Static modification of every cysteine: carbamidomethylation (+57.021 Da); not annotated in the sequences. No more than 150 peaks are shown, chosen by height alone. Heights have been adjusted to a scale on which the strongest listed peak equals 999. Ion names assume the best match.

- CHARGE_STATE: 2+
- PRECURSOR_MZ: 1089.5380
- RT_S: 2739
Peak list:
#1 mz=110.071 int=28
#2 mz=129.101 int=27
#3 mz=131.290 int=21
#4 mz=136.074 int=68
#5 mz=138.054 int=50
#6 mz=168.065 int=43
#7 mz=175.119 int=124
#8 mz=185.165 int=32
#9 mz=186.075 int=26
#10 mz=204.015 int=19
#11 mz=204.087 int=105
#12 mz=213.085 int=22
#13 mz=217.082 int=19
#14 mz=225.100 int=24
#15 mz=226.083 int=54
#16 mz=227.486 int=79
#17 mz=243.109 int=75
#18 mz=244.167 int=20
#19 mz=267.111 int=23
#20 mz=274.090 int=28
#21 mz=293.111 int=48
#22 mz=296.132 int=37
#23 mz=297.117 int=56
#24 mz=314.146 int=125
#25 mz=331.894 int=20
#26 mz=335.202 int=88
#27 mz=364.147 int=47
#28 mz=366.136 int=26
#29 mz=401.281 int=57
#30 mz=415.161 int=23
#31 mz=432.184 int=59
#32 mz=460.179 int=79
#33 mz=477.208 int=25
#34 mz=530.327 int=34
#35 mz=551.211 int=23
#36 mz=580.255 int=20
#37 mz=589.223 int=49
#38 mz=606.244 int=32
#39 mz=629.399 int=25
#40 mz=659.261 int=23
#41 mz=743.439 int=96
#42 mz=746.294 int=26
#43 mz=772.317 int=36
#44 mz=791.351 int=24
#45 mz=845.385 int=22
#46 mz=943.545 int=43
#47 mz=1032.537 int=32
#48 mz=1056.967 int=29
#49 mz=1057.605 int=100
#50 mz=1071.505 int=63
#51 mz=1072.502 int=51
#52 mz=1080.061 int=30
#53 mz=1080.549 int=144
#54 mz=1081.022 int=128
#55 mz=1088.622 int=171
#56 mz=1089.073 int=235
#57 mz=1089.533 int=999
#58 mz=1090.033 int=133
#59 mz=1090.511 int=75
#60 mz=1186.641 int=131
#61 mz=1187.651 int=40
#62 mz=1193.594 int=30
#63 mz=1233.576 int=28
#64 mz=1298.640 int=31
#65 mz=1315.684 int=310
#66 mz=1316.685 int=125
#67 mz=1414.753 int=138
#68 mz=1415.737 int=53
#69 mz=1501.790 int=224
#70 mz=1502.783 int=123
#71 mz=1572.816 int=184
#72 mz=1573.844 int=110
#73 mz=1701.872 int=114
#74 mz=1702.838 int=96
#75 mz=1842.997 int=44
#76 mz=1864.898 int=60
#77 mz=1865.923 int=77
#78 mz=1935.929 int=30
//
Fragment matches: 175.12 y1; 401.28 y3; 530.33 y4; 629.40 y5; 743.44 y6; 943.55 y8; 1057.61 y9; 1186.64 y10; 1315.68 y11; 1414.75 y12; 1501.79 y13; 1572.82 y14; 1701.87 y15; 1864.90 y16; 1935.93 y17; 243.11 b2; 314.15 b3; 477.21 b4; 606.24 b5; 1298.64 y11-NH3; 225.10 b2-H2O; 226.08 b2-NH3; 296.13 b3-H2O; 297.12 b3-NH3; 460.18 b4-NH3; 589.22 b5-NH3; 845.39 b8-H2O; 1080.55 precursor-H2O^2; 1081.02 precursor-NH3^2; 1089.53 precursor^2; 293.11 internal-YE; 364.15 internal-AYE; 136.07 imm(Y); 1090.03 precursor^2 13C; 1187.65 y10 13C; 1316.69 y11 13C; 1502.78 y13 13C
Proposed peptides:
1. QNAYEASVEENTVNVEILR | confident
Mass error: +0.6 ppm
Share of listed intensity explained: 67%
Taxon: Bos taurus

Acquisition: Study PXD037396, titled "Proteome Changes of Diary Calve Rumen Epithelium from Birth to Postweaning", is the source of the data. Biological source: Bos taurus. Recorded for this sample: strain: Holstein; material: rumen epithelium. Protease: trypsin. The peptide ions were fragmented by HCD; the mass spectrometer was Q Exactive HF.